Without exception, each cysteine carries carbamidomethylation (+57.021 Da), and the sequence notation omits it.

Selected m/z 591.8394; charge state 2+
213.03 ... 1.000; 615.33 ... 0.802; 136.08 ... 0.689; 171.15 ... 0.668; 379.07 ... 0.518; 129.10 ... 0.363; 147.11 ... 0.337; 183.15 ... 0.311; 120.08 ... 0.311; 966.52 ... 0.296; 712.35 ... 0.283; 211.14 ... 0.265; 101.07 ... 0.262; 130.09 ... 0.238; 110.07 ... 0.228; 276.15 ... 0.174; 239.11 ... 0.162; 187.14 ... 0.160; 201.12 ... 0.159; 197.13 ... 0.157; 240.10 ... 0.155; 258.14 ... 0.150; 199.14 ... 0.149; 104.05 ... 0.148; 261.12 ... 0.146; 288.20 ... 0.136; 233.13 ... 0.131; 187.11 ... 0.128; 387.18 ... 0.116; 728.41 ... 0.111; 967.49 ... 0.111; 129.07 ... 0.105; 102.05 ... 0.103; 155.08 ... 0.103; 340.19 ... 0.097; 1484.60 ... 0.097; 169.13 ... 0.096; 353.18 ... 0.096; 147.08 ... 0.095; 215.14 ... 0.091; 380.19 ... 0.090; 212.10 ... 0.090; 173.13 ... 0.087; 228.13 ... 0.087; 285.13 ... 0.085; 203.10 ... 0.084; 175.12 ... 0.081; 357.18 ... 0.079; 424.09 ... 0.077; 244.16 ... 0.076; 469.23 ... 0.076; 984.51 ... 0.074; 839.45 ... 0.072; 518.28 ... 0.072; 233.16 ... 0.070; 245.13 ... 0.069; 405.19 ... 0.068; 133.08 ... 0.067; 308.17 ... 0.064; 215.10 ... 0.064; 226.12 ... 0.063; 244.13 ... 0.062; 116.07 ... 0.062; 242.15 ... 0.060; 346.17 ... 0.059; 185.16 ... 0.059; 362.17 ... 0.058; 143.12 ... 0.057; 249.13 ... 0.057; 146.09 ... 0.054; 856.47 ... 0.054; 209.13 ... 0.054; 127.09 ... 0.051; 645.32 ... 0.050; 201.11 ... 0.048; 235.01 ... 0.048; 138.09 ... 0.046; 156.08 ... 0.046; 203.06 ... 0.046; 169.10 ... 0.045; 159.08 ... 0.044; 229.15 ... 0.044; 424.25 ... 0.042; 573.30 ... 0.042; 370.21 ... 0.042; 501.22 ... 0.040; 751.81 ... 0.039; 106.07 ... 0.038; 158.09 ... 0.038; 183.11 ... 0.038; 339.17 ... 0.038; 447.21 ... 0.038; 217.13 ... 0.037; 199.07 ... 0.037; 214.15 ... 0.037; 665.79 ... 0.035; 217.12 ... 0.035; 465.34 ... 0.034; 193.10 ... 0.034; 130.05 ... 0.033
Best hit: VVQQLPLEEK
Assignment confidence: confident
Molecular formula: C53H91N13O17
Calculated monoisotopic mass: 1181.6656 Da
Precursor error: -1.1 ppm
Backbone bonds with an ion: 8 of 9
Protein: Mrn1 protein (DASC09_054870, A0AAV5QTA2)
Protein positions: 341-350
Neutral mass: 1181.664 Da
Order not fixed by the main ion series: none
Annotation: y1 = 147.11, y2 = 276.15, y3 = 405.19, y4 = 518.28, y5 = 615.33, y5++ = 308.17, y6 = 728.41, y7 = 856.47, y8 = 984.51, b2 = 199.14, y1-H2O = 129.10, y1-NH3 = 130.09, y2-H2O = 258.14, y3-H2O = 387.18, y7-NH3 = 839.45, y8-H2O = 966.52, y8-NH3 = 967.49, a2 = 171.15, internal-PLE = 340.19, internal-QQL = 370.21, internal-PLEE = 469.23, Q immonium = 101.07, E immonium = 102.05

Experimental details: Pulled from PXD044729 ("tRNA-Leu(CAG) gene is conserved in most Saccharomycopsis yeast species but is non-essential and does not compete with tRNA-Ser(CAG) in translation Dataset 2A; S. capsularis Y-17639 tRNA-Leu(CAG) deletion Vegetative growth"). Origin (species): Saccharomycopsis capsularis. The sample: strain: NRRL Y-17639; genotype: tRNA-Leu(CAG) deletion; material: cells; medium: YPD agar; time: 3 days vegetative growth. The proteins were cleaved with trypsin. Run on Q Exactive. Multiply charged fragments may be listed at their singly charged m/z, since the data were charge-deconvoluted.